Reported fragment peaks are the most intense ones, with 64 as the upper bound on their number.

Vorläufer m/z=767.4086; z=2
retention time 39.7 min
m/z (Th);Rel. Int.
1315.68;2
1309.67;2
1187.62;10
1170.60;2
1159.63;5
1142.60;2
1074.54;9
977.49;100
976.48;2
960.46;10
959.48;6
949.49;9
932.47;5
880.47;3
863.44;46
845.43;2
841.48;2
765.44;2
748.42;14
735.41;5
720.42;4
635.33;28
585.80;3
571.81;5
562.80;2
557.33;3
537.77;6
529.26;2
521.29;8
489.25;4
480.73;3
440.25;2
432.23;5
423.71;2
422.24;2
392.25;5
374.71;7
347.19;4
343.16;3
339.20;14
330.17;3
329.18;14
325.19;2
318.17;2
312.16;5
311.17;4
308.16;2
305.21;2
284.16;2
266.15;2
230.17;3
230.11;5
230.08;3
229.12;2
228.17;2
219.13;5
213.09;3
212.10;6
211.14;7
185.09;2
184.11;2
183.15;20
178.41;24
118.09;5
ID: [TMTpro]-SENLDNPIQTV (high)
Formula: C59[13C]7H109N15[15N]2O24; Calculated monoisotopic mass: 1532.8007 Da; Precursor error: +1.3 ppm; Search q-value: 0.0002; Termini: one end was not made by the enzyme; Residues the ladder does not order: none
What each peak is: 118.09 y1, 219.13 y2, 347.19 y3, 557.33 y5, 392.25 b1, 521.29 b2, 635.33 b3, 748.42 b4, 863.44 b5, 977.49 b6, 1074.54 b7, 1187.62 b8, 1315.68 b9, 329.18 y3-H2O, 330.17 y3-NH3, 845.43 b5-H2O, 959.48 b6-H2O, 960.46 b6-NH3, 1170.60 b8-NH3, 720.42 a4, 949.49 a6, 1159.63 a8, 183.15 int PI-CO, 184.11 int NP-CO, 211.14 int PI, 212.10 int NP, 229.12 int LD, 230.08 int DN, 230.11 int QT, 325.19 int NPI, 339.20 int PIQ, 343.16 int NLD, 440.25 int PIQT, 305.21 intact tag

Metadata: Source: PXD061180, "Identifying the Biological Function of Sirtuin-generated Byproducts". Sampled organism(s): Homo sapiens. Recorded for this sample: strain: HCT116; material: cell lysate; extract: soluble fraction after 48-58 °C heat gradient; multiplexed treatments: water control, O-acetyl-ADP-ribose, ADP-ribose, nicotinamide, NAD, AMP (1 mM each). For digestion, trypsin was used. Instrument used: Orbitrap Fusion Lumos. Fragmentation used: HCD.